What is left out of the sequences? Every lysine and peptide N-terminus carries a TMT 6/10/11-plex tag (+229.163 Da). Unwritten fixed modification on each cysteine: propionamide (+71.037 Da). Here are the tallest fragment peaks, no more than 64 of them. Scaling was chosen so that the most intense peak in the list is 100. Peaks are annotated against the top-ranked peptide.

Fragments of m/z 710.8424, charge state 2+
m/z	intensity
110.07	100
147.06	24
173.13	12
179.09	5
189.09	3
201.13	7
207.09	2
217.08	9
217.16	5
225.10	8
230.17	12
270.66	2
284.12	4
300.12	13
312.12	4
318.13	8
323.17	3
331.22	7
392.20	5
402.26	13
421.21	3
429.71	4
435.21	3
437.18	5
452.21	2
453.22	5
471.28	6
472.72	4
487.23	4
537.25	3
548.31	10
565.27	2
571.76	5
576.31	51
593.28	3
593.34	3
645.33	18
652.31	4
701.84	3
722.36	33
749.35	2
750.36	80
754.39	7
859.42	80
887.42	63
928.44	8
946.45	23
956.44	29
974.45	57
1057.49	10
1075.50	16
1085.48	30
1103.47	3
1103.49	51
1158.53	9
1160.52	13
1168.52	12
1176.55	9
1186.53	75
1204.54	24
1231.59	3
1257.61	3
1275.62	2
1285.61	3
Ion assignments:
ion	m/z
y2 +VV	217.16
b1 +T	331.22
b2 +A	402.26
b3 +C	576.31
b4 +C	750.36
b5 +H	887.42
b6 +S	974.45
b7 +E	1103.49
b8 +T	1204.54
b9²⁺ +V	652.31
b6-H2O	956.44
b7-H2O	1085.48
b8-H2O	1186.53
b9-H2O	1285.61
a3	548.31
a4	722.36
a5	859.42
a6	946.45
a7	1075.50
a8	1176.55
p-H2O²⁺	701.84
internal TV-CO	173.13
internal SE-CO	189.09
internal TV	201.13
internal HS-H2O	207.09
internal SE	217.08
internal HS	225.10
internal CH-CO	284.12
internal SET-H2O	300.12
internal CH	312.12
internal SET	318.13
Imm-H	110.07
intact tag	230.17
Call: TACCHSETVV
Chance of being right: 99%
Lower-ranked matches: none
Modifications: only the fixed ones | Chemical formula: C55[13C]4H98N15[15N]O20S2 | Calculated mass: 1419.6689 Da | Error: +0.9 ppm | Matched intensity: 83% | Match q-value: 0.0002 | Protein match: Protransforming growth factor alpha (Tgfa, P48030) | Species: Mus musculus | Precursor neutral mass: 1419.670 Da

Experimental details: This sample is of Mus musculus origin. Myelin purified from brain by sucrose gradient; acetone precipitation, DTT reduction, acrylamide alkylation, trypsin digestion, TMTsixplex labelling, OFFGEL fractionation (12 fractions), StageTip desalting; Easy-nLC C18 60 min gradient, Orbitrap Velos HCD top10. Conditions of this sample: material: brain myelin; mixed conditions: wild type and FA2H knockout at 6, 13 and 17 months. The protein sample was treated with trypsin for digestion. Acquisition instrument: LTQ Orbitrap Velos. The peak lists were processed by MaxQuant, which moves fragments of known charge to their 1+ m/z.